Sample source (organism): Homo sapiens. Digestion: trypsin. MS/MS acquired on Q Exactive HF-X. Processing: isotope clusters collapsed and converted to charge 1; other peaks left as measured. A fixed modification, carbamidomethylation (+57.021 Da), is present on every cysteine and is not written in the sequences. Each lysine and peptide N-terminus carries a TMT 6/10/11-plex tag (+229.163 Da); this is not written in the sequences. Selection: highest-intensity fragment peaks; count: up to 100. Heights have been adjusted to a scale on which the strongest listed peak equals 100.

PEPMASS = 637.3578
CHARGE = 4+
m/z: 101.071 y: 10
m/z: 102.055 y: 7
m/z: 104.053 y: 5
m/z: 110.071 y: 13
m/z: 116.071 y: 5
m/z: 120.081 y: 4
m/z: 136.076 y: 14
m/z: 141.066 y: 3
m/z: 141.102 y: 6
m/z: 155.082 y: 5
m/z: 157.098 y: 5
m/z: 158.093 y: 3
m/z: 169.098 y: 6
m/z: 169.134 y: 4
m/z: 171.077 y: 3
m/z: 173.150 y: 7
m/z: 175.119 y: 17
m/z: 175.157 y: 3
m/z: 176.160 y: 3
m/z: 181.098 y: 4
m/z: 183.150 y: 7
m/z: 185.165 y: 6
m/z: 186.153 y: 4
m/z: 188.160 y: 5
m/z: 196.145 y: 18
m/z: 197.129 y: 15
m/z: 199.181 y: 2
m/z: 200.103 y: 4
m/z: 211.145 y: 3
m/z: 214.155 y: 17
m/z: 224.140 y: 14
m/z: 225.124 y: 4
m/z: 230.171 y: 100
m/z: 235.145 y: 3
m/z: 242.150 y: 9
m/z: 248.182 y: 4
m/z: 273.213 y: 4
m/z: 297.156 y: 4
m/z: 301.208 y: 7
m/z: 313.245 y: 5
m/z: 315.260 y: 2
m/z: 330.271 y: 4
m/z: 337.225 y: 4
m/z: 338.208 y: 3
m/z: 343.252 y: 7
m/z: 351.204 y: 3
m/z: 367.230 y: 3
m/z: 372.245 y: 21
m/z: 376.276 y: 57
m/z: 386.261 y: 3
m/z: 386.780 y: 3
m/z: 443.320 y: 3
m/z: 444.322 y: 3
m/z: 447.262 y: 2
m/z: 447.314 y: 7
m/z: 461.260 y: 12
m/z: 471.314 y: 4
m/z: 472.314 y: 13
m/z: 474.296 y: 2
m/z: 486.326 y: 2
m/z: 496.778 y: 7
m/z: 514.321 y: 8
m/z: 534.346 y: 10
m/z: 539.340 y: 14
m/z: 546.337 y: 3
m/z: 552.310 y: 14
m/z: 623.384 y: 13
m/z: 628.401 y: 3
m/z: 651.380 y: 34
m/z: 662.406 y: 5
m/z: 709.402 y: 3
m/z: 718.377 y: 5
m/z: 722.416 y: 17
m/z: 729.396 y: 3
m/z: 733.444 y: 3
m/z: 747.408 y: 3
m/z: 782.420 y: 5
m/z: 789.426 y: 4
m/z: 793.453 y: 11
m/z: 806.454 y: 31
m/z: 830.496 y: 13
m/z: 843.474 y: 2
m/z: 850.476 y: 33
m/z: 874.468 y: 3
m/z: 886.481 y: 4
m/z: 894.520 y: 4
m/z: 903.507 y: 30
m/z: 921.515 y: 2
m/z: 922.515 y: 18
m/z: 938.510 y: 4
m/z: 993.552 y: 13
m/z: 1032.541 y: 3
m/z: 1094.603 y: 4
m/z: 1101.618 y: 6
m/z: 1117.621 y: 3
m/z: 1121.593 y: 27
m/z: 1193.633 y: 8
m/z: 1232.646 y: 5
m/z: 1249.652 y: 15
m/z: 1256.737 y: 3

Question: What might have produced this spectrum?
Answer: {"QGVHAAGAAEAGPLASVPAQSAK": "99%"}

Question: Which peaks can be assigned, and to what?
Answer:
- y1, 376.276
- y2, 447.314
- y3, 534.346
- y4, 662.406
- y5, 733.444
- y6, 830.496
- b3, 514.321
- b4, 651.380
- b5, 722.416
- b6, 793.453
- b7, 850.476
- b8, 921.515
- b8++, 461.260
- b9++, 496.778
- b10, 1121.593
- b12, 1249.652
- b8-H2O, 903.507
- a3, 486.326
- a4, 623.384
- int AAG, 200.103
- int PAQ, 297.156
- imm Q, 101.071
- imm E, 102.055
- imm H, 110.071
- intact tag, 230.171

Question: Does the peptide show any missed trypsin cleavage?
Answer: None present.

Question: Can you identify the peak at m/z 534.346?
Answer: The ion at m/z 534.346 is y3, corresponding to the last 3 residues (SAK), charge 1+.

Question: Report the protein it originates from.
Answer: Zinc finger CCCH-type antiviral protein 1-like (ZC3HAV1L, Q96H79), residues 269 to 291.

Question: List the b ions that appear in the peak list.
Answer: b3, b4, b5, b6, b7, b8, b9, b10 and b12.